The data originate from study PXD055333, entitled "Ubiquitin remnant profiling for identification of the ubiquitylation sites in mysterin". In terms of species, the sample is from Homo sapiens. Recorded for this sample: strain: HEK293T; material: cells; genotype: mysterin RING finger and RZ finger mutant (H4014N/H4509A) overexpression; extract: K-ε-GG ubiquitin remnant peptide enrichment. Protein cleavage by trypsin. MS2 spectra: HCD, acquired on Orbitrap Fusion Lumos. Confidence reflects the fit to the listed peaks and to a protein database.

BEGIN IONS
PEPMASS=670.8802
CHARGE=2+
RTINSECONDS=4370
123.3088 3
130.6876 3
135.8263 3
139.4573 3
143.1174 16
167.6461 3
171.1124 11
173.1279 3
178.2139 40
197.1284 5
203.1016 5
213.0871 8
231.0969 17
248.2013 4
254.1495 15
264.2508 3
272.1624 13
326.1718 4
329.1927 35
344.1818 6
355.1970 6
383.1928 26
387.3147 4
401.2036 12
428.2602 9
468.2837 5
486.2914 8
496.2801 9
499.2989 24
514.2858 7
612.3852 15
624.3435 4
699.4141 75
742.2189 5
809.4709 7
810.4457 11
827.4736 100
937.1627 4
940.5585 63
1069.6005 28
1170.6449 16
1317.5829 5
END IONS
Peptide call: GLTELQSLAVGPR (0.99)
Modified residues: none
Chemical formula: C58H101N17O19
Theoretical neutral mass: 1339.7460 Da
Precursor mass error: -0.1 ppm
Intensity explained: 85%
Backbone bonds with an ion: 10 of 12
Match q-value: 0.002
Cleavage: one end was not made by the enzyme
Residues whose order the peaks leave open: G1-L2, P12-R13
Interpreted peaks: 143.1174 a_2, 171.1124 b_2, 203.1016 int TE-CO, 213.0871 int TE-H2O, 231.0969 int TE, 254.1495 b_3-H2O, 272.1624 b_3, 326.1718 int LTE-H2O, 329.1927 y_3, 344.1818 int LTE, 383.1928 b_4-H2O, 401.2036 b_4, 428.2602 y_4, 486.2914 a_5, 496.2801 b_5-H2O, 499.2989 y_5, 514.2858 b_5, 612.3852 y_6, 624.3435 b_6-H2O, 699.4141 y_7, 809.4709 y_8-H2O, 810.4457 y_8-NH3, 827.4736 y_8, 940.5585 y_9, 1069.6005 b_11, 1170.6449 y_11